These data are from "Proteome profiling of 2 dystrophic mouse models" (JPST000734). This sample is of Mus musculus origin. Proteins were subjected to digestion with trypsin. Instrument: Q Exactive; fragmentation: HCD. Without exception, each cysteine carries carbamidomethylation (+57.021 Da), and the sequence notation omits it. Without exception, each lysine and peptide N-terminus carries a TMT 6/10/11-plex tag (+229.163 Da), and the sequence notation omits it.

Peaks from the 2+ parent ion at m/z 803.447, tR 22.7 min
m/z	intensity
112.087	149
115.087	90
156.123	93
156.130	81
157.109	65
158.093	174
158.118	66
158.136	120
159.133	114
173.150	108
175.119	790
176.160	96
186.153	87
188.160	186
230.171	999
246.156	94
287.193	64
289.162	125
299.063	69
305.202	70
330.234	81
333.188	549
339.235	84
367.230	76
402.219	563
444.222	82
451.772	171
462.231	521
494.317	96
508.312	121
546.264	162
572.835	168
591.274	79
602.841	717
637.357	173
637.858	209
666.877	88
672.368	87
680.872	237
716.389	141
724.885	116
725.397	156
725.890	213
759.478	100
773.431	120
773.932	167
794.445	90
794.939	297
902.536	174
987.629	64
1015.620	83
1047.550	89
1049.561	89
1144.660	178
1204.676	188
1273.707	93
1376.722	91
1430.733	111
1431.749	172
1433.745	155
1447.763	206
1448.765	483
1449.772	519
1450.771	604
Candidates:
1) GDKE(me)IEESAR (fairly high)
Modifications: methylation on E4
Chemical formula: C62[13C]8H118N16[15N]2O24
Calculated monoisotopic mass: 1604.8775 Da
Share of listed intensity explained: 57%
Bonds covered: 9 of 9
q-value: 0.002
Organism: Mus musculus
Residues the ladder does not order: none
Explained peaks:
230.171	whole tag
175.119	y1
602.841	y8^2
402.219	b2
333.188	y3
462.231	y4
794.939	parent-17^2
680.872	b8^2
637.858	b7^2 iso1
1204.676	y8
1144.660	b6
902.536	b4
158.093	y1-17
637.357	b7^2
572.835	b6^2
112.087	imm R-17
716.389	b9^2
508.312	b5^2
759.478	b3
246.156	y2
1273.707	b7
794.445	parent-18^2
1015.620	b5
444.222	y4-18
591.274	y5
157.109	y1-18
287.193	b1
987.629	a5